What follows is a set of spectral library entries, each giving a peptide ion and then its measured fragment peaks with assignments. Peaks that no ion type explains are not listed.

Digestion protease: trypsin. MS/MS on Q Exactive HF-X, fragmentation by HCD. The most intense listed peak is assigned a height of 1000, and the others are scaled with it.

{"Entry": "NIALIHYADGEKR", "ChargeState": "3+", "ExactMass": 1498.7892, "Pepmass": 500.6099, "Mz": [110.073, 136.078, 175.122, 200.142, 228.138, 303.218, 329.176, 488.243, 544.785, 601.331, 636.847, 657.345, 675.352, 838.417, 975.477], "intensity": [285, 259, 529, 1000, 194, 167, 369, 545, 170, 143, 469, 806, 236, 339, 170], "label": ["immonium H", "immonium Y", "y1", "a2", "b2", "y2", "y6-H2O(2+)", "y8(2+)", "y9(2+)", "y10(2+)", "y11(2+)", "y6-H2O", "y6", "y7", "y8"]}
Confidence: almost certain, 99%

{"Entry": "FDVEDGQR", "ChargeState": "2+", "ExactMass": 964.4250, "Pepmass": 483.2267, "Mz": [120.083, 175.122, 235.111, 263.106, 360.204, 475.232, 604.277, 703.347, 818.375], "intensity": [1000, 298, 271, 390, 375, 282, 456, 496, 320], "label": ["immonium F", "y1", "a2", "b2", "y3", "y4", "y5", "y6", "y7"]}
Confidence: almost certain, 99%